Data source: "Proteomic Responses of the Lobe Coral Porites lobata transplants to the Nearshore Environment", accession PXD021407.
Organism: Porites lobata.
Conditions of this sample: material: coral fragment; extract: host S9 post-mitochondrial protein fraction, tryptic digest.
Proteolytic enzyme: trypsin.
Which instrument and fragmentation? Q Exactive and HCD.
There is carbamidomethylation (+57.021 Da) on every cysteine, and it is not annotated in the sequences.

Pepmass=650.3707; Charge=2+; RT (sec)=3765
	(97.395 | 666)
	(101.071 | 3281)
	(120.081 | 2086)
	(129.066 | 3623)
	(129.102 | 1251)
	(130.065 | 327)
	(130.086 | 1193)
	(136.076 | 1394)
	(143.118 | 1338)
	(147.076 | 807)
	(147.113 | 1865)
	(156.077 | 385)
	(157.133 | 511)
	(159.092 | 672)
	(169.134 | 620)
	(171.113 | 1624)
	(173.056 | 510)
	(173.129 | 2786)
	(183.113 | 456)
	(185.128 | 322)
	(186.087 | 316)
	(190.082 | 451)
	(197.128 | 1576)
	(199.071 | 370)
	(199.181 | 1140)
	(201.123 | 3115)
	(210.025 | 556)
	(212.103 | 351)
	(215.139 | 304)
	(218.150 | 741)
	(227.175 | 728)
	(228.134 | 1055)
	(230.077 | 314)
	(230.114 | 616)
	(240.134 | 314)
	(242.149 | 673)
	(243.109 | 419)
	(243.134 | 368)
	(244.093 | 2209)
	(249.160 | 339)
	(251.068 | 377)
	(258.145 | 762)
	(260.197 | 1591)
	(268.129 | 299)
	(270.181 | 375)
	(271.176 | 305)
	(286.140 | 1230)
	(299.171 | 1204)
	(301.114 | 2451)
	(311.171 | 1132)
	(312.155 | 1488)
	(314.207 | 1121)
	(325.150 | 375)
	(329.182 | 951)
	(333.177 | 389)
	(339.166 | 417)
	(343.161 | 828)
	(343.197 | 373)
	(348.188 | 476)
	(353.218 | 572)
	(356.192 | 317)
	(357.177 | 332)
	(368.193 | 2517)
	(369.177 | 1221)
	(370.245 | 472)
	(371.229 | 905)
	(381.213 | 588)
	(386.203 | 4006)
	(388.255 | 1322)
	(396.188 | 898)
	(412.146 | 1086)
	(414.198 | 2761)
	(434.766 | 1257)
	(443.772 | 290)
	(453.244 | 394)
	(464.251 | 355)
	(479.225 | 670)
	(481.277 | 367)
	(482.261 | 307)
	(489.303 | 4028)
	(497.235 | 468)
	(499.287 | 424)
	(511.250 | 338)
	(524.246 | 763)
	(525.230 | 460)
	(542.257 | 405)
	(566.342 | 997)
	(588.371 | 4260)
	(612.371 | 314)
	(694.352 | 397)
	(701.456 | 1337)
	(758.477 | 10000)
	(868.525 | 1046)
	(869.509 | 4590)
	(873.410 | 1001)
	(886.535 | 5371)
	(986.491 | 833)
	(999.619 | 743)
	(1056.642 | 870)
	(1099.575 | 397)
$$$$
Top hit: GADGLQGIVTQLK (prob. 99%)
Modifications: none; Chemical formula: C56H98N16O19; Calculated monoisotopic mass: 1298.7194 Da; Precursor mass error: +5.7 ppm; Share of listed intensity explained: 70%; Precursor neutral mass: 1298.727 Da; Order not fixed by the main ion series: G1-A2
Identified fragments: 101.071 [a2]; 129.066 [b2]; 129.102 [y1-H2O]; 130.086 [y1-NH3]; 143.118 [int. GL-CO]; 147.113 [y1]; 171.113 [int. GL]; 173.056 [int. DG]; 173.129 [int. VT-CO]; 183.113 [int. VT-H2O]; 186.087 [int. QG]; 201.123 [int. VT]; 212.103 [int. TQ-H2O]; 230.114 [int. TQ]; 242.149 [int. LQ]; 244.093 [b3]; 260.197 [y2]; 270.181 [int. GIV]; 286.140 [int. DGL]; 299.171 [int. GLQ]; 301.114 [b4]; 311.171 [int. VTQ-H2O]; 314.207 [int. IVT]; 329.182 [int. VTQ]; 343.197 [int. TQL]; 356.192 [int. GLQG]; 357.177 [int. ADGL]; 370.245 [y3-H2O]; 371.229 [y3-NH3]; 386.203 [a5]; 388.255 [y3]; 396.188 [b5-H2O]; 414.198 [b5]; 434.766 [y8-H2O++]; 443.772 [y8++]; 489.303 [y4]; 524.246 [b6-H2O]; 525.230 [b6-NH3]; 542.257 [b6]; 588.371 [y5]; 694.352 [b8-H2O]; 701.456 [y6]; 758.477 [y7]; 868.525 [y8-H2O]; 869.509 [y8-NH3]; 886.535 [y8]; 999.619 [y9]; 1056.642 [y10]